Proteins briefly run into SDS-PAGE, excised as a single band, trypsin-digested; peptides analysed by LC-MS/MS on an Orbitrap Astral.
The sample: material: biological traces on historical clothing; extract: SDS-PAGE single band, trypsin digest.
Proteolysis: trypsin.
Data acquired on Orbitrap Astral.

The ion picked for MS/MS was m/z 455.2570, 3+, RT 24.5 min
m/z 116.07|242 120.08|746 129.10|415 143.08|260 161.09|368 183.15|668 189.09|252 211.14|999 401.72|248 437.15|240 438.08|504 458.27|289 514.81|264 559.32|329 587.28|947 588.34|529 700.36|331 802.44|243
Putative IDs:
  STFLIDKDGVLR, 90%
Monoisotopic mass: 1362.7507 Da | Intensity explained: 41% | Backbone bonds with an ion: 5 of 11 | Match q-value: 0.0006 | Neutral mass: 1362.749 Da | Order taken from the database: S1-T2, D6-K7, D8-R12
What each peak is:
m/z 116.07|242(unassigned) 120.08|746(immonium F) 129.10|415(unassigned) 143.08|260(unassigned) 161.09|368(a2) 183.15|668(unassigned) 189.09|252(b2) 211.14|999(unassigned) 401.72|248(y7^2+) 437.15|240(unassigned) 438.08|504(unassigned) 458.27|289(y8^2+) 514.81|264(y9^2+) 559.32|329(y5) 587.28|947(unassigned) 588.34|529(y10^2+) 700.36|331(unassigned) 802.44|243(y7)